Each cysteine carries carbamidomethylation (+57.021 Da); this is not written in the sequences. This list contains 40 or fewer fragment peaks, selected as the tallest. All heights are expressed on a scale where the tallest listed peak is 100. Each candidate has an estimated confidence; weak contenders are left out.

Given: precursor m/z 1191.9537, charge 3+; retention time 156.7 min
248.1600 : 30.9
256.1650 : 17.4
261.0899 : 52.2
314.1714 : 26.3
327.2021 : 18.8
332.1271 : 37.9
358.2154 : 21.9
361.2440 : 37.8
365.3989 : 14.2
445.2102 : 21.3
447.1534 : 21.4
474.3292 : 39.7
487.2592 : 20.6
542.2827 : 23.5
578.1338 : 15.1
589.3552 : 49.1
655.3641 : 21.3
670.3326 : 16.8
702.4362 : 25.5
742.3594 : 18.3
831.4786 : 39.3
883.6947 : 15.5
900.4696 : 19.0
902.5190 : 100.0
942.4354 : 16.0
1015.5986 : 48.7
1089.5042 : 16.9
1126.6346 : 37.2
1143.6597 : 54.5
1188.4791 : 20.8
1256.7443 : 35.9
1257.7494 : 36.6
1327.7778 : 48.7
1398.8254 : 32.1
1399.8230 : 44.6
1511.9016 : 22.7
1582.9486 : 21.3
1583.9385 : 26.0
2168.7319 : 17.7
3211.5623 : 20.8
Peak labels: y8 = 902.5190; y10 = 1143.6597; int(ME) = 261.0899; y5 = 589.3552; y12 = 1327.7778; y9 = 1015.5986; y13 isotope = 1399.8230; y4 = 474.3292; y7 = 831.4786; int(MEA) = 332.1271; y3 = 361.2440; y10-NH3 = 1126.6346; y11 isotope = 1257.7494; y11 = 1256.7443; y13 = 1398.8254; y2 = 248.1600; int(IAE) = 314.1714; y15 isotope = 1583.9385; y6 = 702.4362; y14 = 1511.9016; b3 = 358.2154; int(MEAD) = 447.1534; int(LMEA) = 445.2102; y15 = 1582.9486; b4 = 487.2592; int(ALAA) = 327.2021; int(ALA) = 256.1650
Putative peptide: LLMEADEATFEDTAHAFVALAAIQIAEIDLLTK - secure, 99%
Formula: C161H257N37O52S; Theoretical neutral mass: 3572.8324 Da; Mass error: +1.9 ppm; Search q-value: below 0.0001; Order not fixed by the main ion series: L1-M3, A5-V18, T32-K33

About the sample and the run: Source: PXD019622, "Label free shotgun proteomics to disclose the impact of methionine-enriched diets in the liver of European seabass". Biological source: Dicentrarchus labrax. Sample conditions: material: liver; time: 85 days of feeding. Enzyme used for proteolysis: trypsin. Instrument for these spectra: Q Exactive.